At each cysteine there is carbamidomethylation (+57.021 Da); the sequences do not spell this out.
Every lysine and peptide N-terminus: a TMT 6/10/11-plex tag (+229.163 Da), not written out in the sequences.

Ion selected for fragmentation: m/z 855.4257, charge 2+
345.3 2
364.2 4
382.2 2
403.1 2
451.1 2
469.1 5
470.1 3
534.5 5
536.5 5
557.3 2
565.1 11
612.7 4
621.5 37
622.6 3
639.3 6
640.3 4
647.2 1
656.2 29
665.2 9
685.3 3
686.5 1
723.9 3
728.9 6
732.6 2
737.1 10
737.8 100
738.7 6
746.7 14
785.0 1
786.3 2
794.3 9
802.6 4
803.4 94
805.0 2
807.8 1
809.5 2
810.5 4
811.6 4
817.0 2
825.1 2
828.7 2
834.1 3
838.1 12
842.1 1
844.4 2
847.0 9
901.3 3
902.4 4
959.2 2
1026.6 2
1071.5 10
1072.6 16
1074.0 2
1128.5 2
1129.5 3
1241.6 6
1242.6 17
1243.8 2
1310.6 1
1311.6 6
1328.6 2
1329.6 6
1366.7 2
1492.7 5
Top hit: DPDQTDGLGLSYLS 0.99
Modified residues: only the fixed ones
Calculated monoisotopic mass: 1708.8359 Da
Matched intensity: 11%
Bond coverage: 8 of 13
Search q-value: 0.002
Protein match: Gelsolin (GSN, P06396)
Protein positions: 398-411
Cleavage: one end was not made by the enzyme
Order not fixed by the main ion series: P2-D3, T5-D6, G7-L8, Y12-S14
Explained peaks:
mz,ion
382.2,y3
469.1,y4
639.3,y6
809.5,y8
345.3,b1
557.3,b3
685.3,b4
901.3,b6
1071.5,b8
1128.5,b9
1241.6,b10
1328.6,b11
364.2,y3-H2O
1310.6,b11-H2O
1311.6,b11-NH3

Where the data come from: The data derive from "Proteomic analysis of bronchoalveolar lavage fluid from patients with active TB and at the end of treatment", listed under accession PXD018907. The sample originates from Homo sapiens. Experimental condition: material: bronchoalveolar lavage fluid supernatant; mixed groups: active TB pretreatment and end of treatment in one TMT set; extract: albumin and IgG depleted, C18 StageTip fractionated peptides; fraction: fraction 2. Digestion protease: trypsin. Mass spectrometer Orbitrap Fusion Lumos, fragmentation CID. MS2 resolution: low (0.5 m/z tolerance).